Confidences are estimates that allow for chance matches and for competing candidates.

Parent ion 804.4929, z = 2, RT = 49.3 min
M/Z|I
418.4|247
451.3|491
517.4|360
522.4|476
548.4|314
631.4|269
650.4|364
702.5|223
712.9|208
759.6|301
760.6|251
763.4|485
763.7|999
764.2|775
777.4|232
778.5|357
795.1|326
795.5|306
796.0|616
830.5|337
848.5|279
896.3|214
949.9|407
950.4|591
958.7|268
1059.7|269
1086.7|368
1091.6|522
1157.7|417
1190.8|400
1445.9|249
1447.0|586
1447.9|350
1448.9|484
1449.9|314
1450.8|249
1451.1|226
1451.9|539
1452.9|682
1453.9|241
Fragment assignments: 451.3 y1; 522.4 y2; 650.4 y3; 778.5 y4; 1091.6 y7; 1190.8 y8; 418.4 b1; 517.4 b2; 631.4 b3; 702.5 b4; 830.5 b5; 958.7 b6; 1086.7 b7; 1157.7 b8; 795.5 prec-H2O^2
Likeliest peptide: [TMTpro]-LVNAQQQAK[TMTpro] (high, 99%)
Modified residues: a TMTpro tag on the N-terminus and a TMTpro tag on K9; Calculated monoisotopic mass: 1606.9652 Da; Intensity explained: 35%; Cleavages seen: 8 of 8; Order taken from the database: none

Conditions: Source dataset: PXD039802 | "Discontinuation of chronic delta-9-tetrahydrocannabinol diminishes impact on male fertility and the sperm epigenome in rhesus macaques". Organism of origin: Macaca mulatta. Recorded for this sample: run type: fraction series; material: seminal fluid; mixed conditions: pre-THC, moderate THC, heavy THC and post-discontinuation samples plus pooled reference. The enzyme used for digestion was trypsin. The experiment used Orbitrap Fusion as its mass spectrometer. The fragment scans are low resolution (about ±0.5 m/z).